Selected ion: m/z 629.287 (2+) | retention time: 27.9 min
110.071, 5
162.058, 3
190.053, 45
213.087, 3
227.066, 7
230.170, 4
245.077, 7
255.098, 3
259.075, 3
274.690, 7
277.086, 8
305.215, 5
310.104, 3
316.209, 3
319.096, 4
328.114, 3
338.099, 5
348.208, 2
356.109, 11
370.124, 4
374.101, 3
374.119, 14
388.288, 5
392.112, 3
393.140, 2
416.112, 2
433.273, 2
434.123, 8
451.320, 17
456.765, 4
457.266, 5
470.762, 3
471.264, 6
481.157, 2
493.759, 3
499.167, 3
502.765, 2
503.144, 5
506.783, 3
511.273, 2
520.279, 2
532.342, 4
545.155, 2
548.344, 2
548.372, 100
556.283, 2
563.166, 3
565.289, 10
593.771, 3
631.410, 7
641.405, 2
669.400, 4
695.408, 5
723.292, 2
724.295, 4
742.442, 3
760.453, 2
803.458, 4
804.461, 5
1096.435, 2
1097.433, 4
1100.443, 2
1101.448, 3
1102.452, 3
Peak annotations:
y1 +K[TMTpro]: 451.320
y2 +P: 548.372
y3 +M[Oxidation]: 695.408
b1 +[Acetyl]-M[Oxidation]: 190.053
b2 +E: 319.096
b3 +D: 434.123
b4 +E: 563.166
y3-CH4SO: 631.410
y4-CH4SO: 760.453
b2-CH4SO: 255.098
b3-CH4SO: 370.124
b3-H2O: 416.112
b4-CH4SO: 499.167
b4-H2O: 545.155
a1: 162.058
int(ED-H2O): 227.066
int(ED): 245.077
int(EM[Oxidation]-H2O): 259.075
int(EM[Oxidation]): 277.086
int(EDE-H2O): 356.109
int(DEM[Oxidation]-H2O): 374.101
int(EDE): 374.119
int(DEM[Oxidation]): 392.112
tag ion: 305.215
Assignment: [Acetyl]-M[Oxidation]EDEM[Oxidation]PK[TMTpro]
Estimated confidence: almost certain
Runners-up: none in contention
Modifications: acetylation on the N-terminus, oxidation on M1, oxidation on M5 and a TMTpro tag on K7
Bond coverage: 6 of 6
Protein: Cytotoxic granule associated RNA binding protein TIA1 (Tia1, P52912)
Protein positions: 1-7
Taxon: Mus musculus
Measured neutral mass: 1256.559 Da
Order not fixed by the main ion series: none

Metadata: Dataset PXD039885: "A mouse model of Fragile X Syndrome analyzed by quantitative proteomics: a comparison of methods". Sample: Mus musculus. Cleavage enzyme: trypsin. Spectra from Orbitrap Eclipse, fragmentation method HCD.